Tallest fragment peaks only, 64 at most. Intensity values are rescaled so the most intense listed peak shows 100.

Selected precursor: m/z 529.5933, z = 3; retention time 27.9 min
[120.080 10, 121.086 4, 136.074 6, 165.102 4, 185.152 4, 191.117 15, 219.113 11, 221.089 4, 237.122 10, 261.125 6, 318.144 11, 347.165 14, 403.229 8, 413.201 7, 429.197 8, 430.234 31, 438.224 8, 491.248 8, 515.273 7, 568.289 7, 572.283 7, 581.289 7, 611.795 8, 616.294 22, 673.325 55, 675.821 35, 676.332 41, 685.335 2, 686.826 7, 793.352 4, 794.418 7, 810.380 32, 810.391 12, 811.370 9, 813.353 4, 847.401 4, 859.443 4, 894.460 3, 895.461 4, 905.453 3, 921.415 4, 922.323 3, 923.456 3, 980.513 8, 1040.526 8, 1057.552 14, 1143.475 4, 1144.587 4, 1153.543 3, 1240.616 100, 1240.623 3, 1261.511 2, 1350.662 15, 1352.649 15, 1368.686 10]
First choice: AFQPYGLHGGEPGTR - secure
PTMs: none
Elemental formula: C71H103N21O21
Theoretical neutral mass: 1585.7637 Da
Error: -3.6 ppm
Explained intensity: 73%
Backbone bonds with an ion: 9 of 14
Neutral mass: 1585.758 Da
Annotation:
[120.080 10 (immonium F), 121.086 4 (?), 136.074 6 (immonium Y), 165.102 4 (?), 185.152 4 (?), 191.117 15 (a2), 219.113 11 (b2), 221.089 4 (internal-YG), 237.122 10 (?), 261.125 6 (internal-PY), 318.144 11 (internal-PYG), 347.165 14 (b3), 403.229 8 (?), 413.201 7 (y4-NH3), 429.197 8 (?), 430.234 31 (y4), 438.224 8 (?), 491.248 8 (?), 515.273 7 (?), 568.289 7 (internal-PYGLH), 572.283 7 (y11²⁺), 581.289 7 (?), 611.795 8 (y12-H2O²⁺), 616.294 22 (y6), 673.325 55 (y7), 675.821 35 (y13-H2O²⁺), 676.332 41 (y13-NH3²⁺), 685.335 2 (?), 686.826 7 (?), 793.352 4 (y8-NH3), 794.418 7 (?), 810.380 32 (y8), 810.391 12 (?), 811.370 9 (y8 isotope), 813.353 4 (?), 847.401 4 (?), 859.443 4 (?), 894.460 3 (?), 895.461 4 (?), 905.453 3 (y9-H2O), 921.415 4 (?), 922.323 3 (?), 923.456 3 (y9), 980.513 8 (y10), 1040.526 8 (?), 1057.552 14 (?), 1143.475 4 (?), 1144.587 4 (?), 1153.543 3 (?), 1240.616 100 (y12), 1240.623 3 (?), 1261.511 2 (?), 1350.662 15 (y13-H2O), 1352.649 15 (?), 1368.686 10 (y13)]

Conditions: The protease used was trypsin.